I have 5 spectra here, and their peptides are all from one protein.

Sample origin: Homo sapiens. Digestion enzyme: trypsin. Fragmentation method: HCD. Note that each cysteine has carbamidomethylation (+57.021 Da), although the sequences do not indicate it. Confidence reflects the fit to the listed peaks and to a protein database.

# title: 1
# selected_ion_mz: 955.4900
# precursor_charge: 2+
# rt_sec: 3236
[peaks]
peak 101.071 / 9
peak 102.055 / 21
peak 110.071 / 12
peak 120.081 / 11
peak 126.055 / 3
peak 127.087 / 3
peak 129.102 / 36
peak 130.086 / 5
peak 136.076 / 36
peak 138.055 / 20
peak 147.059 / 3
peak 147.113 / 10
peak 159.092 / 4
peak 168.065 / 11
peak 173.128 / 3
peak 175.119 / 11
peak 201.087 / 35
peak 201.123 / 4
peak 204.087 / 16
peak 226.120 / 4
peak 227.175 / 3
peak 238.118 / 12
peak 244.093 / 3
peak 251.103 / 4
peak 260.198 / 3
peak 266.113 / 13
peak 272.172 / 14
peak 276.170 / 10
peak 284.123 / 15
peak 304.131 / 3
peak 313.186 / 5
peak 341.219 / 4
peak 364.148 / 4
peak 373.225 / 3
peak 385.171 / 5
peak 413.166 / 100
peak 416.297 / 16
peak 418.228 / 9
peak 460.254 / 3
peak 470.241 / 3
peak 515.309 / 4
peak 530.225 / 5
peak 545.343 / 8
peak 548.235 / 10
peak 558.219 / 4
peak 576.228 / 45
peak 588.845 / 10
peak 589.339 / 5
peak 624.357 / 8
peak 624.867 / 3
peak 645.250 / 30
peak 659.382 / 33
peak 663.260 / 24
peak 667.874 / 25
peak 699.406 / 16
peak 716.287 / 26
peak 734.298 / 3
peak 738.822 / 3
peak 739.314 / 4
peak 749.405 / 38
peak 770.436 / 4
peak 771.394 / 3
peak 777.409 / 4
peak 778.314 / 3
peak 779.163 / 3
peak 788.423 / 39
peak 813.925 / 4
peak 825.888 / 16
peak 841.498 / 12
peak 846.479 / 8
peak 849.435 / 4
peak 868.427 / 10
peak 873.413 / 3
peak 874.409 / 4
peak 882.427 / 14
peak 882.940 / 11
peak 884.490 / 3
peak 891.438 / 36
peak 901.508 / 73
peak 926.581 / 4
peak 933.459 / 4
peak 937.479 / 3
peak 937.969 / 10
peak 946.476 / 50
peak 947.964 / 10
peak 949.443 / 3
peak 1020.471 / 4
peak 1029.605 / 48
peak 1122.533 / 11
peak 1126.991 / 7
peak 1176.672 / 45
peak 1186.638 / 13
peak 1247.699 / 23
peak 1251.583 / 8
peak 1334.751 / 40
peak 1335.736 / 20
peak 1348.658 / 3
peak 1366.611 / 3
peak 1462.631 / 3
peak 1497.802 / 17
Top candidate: [Gln->pyro-Glu]-QTAEYSAFKLENERLK, probability 99%
Peak assignments: 101.071 imm. Q; 102.055 imm. E; 120.081 imm. F; 129.102 y1-H2O; 130.086 y1-NH3; 136.076 imm. Y; 147.113 y1; 201.087 AE internal; 244.093 EN internal; 251.103 YS internal; 260.198 y2; 266.113 b3-H2O; 276.170 FK internal; 284.123 b3; 364.148 AEY internal; 385.171 a4; 413.166 b4; 416.297 y3; 515.309 y8²⁺; 545.343 y4; 548.235 a5; 558.219 b5-H2O; 576.228 b5; 624.357 y10²⁺; 645.250 b6-H2O; 659.382 y5; 663.260 b6; 667.874 y11²⁺; 716.287 b7-H2O; 734.298 b7; 749.405 y12²⁺; 771.394 y6-NH3; 788.423 y6; 813.925 y13²⁺; 825.888 b14²⁺; 882.427 b15²⁺; 884.490 y7-NH3; 901.508 y7; 946.476 prec-H2O²⁺; 1029.605 y8; 1176.672 y9; 1247.699 y10; 1251.583 b11; 1334.751 y11; 1497.802 y12

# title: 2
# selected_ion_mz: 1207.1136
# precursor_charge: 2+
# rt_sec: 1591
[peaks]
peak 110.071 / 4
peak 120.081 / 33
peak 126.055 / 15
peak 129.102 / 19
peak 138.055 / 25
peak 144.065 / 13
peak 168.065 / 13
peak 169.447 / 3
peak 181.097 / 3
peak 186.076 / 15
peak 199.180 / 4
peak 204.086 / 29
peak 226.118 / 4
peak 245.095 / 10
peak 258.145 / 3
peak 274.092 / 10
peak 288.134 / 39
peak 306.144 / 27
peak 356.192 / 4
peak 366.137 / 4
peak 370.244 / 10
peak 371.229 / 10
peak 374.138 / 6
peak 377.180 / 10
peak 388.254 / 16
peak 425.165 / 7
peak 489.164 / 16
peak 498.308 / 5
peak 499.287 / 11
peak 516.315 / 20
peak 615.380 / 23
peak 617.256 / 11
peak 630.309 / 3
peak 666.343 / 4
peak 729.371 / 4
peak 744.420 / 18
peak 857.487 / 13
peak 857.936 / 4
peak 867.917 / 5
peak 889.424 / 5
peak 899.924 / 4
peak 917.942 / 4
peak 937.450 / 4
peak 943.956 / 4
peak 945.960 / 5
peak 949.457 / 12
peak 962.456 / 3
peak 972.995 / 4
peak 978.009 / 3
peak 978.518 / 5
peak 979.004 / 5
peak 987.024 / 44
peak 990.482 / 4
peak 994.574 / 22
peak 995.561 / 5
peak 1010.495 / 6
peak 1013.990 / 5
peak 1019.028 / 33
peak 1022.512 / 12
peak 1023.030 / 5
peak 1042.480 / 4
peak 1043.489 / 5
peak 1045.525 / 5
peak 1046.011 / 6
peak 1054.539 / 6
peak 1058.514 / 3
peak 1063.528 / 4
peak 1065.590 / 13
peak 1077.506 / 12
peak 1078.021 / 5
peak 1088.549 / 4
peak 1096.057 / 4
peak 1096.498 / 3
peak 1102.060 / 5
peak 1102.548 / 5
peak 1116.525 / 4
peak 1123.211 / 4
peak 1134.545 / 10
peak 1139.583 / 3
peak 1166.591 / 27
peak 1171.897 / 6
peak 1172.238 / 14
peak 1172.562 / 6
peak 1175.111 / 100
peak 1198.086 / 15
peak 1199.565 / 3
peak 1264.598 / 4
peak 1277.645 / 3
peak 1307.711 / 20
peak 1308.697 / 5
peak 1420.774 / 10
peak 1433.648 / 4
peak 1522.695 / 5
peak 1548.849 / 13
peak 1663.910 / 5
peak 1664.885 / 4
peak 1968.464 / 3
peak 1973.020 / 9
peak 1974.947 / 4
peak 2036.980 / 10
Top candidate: ASFAPM[Oxidation]EDKLNQAHLEVQQLK, probability 99%
Peak assignments: 110.071 imm. H; 120.081 imm. F; 129.102 y1-H2O; 288.134 b3-H2O; 306.144 b3; 356.192 LNQ internal; 370.244 y3-H2O; 371.229 y3-NH3; 374.138 PM[Oxidation]E internal; 377.180 b4; 388.254 y3; 489.164 PM[Oxidation]ED internal; 499.287 y4-NH3; 516.315 y4; 615.380 y5; 617.256 PM[Oxidation]EDK internal; 744.420 y6; 899.924 b16²⁺; 949.457 b17²⁺; 987.024 y17-CH4SO²⁺; 994.574 y8; 1010.495 y17-NH3²⁺; 1019.028 y17²⁺; 1045.525 y18-H2O²⁺; 1046.011 y18-NH3²⁺; 1054.539 y18²⁺; 1065.590 y9; 1077.506 b19²⁺; 1175.111 prec-CH4SO²⁺; 1198.086 prec-H2O²⁺; 1307.711 y11; 1420.774 y12; 1663.910 y14

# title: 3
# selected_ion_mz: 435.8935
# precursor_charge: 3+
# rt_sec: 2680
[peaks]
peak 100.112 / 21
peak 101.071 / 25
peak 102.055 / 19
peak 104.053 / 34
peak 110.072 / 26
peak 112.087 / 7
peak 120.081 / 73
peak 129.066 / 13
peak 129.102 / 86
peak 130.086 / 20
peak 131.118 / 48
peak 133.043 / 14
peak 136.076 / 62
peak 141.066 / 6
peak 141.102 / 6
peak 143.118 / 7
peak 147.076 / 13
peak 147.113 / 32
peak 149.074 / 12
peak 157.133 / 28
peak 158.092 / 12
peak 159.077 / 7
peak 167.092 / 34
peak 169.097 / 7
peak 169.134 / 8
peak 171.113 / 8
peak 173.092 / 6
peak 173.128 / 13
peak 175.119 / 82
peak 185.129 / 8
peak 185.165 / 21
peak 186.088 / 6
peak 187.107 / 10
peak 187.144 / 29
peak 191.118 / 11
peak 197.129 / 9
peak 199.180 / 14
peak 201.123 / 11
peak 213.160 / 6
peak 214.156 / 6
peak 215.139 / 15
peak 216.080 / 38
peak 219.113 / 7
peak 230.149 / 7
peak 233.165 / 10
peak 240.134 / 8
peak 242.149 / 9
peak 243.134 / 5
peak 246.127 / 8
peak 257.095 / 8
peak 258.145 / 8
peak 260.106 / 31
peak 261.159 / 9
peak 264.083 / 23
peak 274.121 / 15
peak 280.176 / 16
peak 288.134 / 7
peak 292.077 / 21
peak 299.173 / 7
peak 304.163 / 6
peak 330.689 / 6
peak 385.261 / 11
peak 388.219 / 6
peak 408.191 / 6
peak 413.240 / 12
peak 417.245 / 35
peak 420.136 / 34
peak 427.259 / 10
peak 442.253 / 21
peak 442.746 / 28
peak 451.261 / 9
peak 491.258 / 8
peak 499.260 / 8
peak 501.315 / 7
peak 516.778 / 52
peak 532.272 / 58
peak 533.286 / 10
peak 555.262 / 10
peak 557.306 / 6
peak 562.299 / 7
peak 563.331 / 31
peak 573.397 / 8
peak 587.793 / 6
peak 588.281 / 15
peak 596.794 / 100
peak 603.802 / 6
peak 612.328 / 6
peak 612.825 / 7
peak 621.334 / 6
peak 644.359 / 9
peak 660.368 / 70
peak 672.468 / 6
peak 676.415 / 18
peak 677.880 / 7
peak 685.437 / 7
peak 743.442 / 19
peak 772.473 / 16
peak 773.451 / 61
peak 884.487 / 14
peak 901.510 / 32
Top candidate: LCMQIKN[Deamidated]LER, probability 99%
Peak assignments: 101.071 imm. Q; 102.055 imm. E; 104.053 imm. M; 112.087 imm. R-NH3; 133.043 imm. C(cam); 158.092 y1-NH3; 175.119 y1; 246.127 a2; 274.121 b2; 304.163 y2; 330.689 y5²⁺; 417.245 y3; 420.136 CMQ internal; 442.253 y7-H2O²⁺; 442.746 y7-NH3²⁺; 451.261 y7²⁺; 516.778 y8²⁺; 532.272 y4; 587.793 y9-H2O²⁺; 588.281 y9-NH3²⁺; 596.794 y9²⁺; 660.368 y5; 773.451 y6; 884.487 y7-NH3; 901.510 y7

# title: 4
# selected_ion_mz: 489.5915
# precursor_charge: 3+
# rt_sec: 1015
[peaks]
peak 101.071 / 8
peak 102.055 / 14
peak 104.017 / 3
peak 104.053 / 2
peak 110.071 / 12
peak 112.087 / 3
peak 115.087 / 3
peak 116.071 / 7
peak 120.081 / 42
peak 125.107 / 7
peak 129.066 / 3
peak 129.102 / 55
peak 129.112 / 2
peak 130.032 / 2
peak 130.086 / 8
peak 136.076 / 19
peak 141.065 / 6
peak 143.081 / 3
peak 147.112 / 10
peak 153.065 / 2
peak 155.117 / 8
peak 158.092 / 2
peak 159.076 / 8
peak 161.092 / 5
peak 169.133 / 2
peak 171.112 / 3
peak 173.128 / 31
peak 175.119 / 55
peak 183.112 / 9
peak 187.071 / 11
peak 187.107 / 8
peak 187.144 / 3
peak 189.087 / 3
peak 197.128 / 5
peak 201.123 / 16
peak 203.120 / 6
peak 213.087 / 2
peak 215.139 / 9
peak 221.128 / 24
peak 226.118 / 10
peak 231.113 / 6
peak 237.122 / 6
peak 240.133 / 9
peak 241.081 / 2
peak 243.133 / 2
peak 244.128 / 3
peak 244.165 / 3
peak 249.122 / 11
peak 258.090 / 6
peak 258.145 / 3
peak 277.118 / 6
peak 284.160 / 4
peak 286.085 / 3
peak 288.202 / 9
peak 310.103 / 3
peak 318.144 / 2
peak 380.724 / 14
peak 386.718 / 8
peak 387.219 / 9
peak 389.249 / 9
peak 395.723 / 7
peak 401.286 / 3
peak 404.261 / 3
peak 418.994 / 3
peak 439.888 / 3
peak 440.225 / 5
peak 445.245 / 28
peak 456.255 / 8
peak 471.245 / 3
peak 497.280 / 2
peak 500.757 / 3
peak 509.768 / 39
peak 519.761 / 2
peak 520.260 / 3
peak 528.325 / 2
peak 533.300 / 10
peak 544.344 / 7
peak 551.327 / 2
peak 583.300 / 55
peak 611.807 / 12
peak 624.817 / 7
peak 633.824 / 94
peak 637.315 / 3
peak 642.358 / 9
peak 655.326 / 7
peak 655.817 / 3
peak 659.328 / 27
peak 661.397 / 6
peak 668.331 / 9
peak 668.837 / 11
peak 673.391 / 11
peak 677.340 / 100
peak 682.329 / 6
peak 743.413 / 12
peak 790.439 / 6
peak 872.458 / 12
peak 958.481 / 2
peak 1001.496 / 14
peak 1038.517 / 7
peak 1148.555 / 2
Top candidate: LSTFEETNRTLR, probability 99%
Peak assignments: 102.055 imm. E; 112.087 imm. R-NH3; 120.081 imm. F; 129.112 imm. R; 158.092 y1-NH3; 161.092 ST-CO internal; 173.128 a2; 175.119 y1; 183.112 b2-H2O; 187.144 TL-CO internal; 189.087 ST internal; 197.128 TL-H2O internal; 201.123 b2; 215.139 TL internal; 221.128 TF-CO internal; 231.113 TF-H2O internal; 249.122 TF internal; 277.118 FE internal; 284.160 b3-H2O; 288.202 y2; 380.724 y6²⁺; 389.249 y3; 445.245 y7²⁺; 500.757 y8-H2O²⁺; 509.768 y8²⁺; 528.325 y4-NH3; 583.300 y9²⁺; 624.817 y10-H2O²⁺; 633.824 y10²⁺; 668.331 y11-H2O²⁺; 668.837 y11-H2O²⁺+i; 677.340 y11²⁺; 743.413 y6-NH3; 872.458 y7-NH3; 1001.496 y8-NH3

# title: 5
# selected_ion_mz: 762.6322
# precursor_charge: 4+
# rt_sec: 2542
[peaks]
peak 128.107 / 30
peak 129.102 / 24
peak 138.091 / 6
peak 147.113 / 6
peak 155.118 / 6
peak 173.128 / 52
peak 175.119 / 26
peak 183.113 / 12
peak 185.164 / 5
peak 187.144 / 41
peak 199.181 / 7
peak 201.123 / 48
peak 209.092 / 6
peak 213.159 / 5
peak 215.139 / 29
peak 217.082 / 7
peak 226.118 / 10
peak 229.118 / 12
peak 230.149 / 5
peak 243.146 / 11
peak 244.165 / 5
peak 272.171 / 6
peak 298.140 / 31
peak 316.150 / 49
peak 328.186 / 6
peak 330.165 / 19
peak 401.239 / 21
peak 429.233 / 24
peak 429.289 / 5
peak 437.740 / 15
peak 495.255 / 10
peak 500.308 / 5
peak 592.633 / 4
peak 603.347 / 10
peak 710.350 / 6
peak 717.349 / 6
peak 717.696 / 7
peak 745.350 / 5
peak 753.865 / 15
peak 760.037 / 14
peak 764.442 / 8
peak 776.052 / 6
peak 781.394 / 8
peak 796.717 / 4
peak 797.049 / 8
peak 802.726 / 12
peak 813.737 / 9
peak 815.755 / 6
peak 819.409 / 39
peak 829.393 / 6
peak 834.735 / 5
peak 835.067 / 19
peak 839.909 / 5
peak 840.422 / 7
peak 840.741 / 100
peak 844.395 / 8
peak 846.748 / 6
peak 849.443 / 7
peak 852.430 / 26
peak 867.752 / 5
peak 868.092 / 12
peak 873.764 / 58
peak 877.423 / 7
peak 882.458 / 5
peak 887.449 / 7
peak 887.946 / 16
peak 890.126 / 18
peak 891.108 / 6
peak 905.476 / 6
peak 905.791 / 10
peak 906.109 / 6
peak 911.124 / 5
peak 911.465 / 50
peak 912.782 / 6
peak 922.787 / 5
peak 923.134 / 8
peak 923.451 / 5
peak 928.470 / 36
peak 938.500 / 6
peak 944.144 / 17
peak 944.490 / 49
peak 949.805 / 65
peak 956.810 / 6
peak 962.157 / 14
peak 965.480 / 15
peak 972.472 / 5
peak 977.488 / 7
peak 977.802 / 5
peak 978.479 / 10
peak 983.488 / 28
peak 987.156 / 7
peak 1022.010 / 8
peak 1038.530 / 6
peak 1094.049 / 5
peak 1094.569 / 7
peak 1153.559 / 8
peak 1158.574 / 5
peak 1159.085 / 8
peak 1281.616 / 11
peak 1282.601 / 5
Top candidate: VTDLVNQQQTLEEKM[Oxidation]REDRDSLVER, probability 99%
Peak assignments: 173.128 a2; 175.119 y1; 183.113 b2-H2O; 185.164 LV-CO internal; 187.144 TL-CO internal; 201.123 b2; 213.159 LV internal; 215.139 TL internal; 217.082 TD internal; 229.118 DL internal; 298.140 b3-H2O; 316.150 b3; 328.186 DLV internal; 330.165 TDL internal; 401.239 a4; 429.233 b4; 437.740 y7²⁺; 495.255 y8²⁺; 603.347 y5; 717.349 y17³⁺; 760.037 y18³⁺; 802.726 y19³⁺; 839.909 y13²⁺; 840.741 y20³⁺; 873.764 y21³⁺; 887.449 b15²⁺; 911.465 y22³⁺; 949.805 y23³⁺; 965.480 b16²⁺; 972.472 y8-NH3; 983.488 y24³⁺

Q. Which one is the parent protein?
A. Outer dense fiber protein 2 (ODF2, Q5BJF6).

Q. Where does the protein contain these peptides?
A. LSTFEETNRTLR (260-271), LCMQIKNLER (363-372), VTDLVNQQQTLEEKMREDRDSLVER (469-493), QTAEYSAFKLENERLK (497-512), ASFAPMEDKLNQAHLEVQQLK (513-533).

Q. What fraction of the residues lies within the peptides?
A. 10% of the protein: 84 of 829 residues.